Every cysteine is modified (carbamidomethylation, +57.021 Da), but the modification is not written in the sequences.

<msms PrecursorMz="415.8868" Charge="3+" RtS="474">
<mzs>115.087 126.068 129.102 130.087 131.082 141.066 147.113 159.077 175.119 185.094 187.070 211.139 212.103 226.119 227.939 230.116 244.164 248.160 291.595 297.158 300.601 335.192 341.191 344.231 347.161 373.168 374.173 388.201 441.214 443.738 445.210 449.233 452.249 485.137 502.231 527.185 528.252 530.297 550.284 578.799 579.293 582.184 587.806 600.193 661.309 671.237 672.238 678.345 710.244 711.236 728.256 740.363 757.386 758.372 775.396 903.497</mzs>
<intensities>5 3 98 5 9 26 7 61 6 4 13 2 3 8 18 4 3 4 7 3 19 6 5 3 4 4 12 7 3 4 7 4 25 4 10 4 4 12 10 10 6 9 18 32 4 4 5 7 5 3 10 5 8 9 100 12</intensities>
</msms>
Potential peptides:
* ADGVKPQTNSTK, probability 99%
Calculated mass: 1244.6361 Da
Error: +2.0 ppm
Cleavages seen: 10 of 11
Measured neutral mass: 1244.639 Da
Stretches of unproven order: G3-V4
Peak annotations: y(1)-H2O (129.102), y(1)-NH3 (130.087), y(1) (147.113), a(2) (159.077), b(2) (187.070), internal-QT-H2O (212.103), internal-PQ (226.119), internal-QT (230.116), y(2) (248.160), y(3) (335.192), y(7)(2+) (388.201), y(8)-NH3(2+) (443.738), y(4) (449.233), y(8)(2+) (452.249), y(10)(2+) (530.297), y(5) (550.284), y(11)-H2O(2+) (578.799), y(11)-NH3(2+) (579.293), y(11)(2+) (587.806), y(6)-NH3 (661.309), y(6) (678.345), y(7)-H2O (757.386), y(7)-NH3 (758.372), y(7) (775.396), y(8) (903.497)

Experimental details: The study covers Mus musculus and Heterocephalus glaber. Recorded for this sample: extract: in-gel tryptic digest. The enzyme used for digestion was trypsin. Fragmentation was carried out by HCD, with Orbitrap Exploris 480 as the instrument.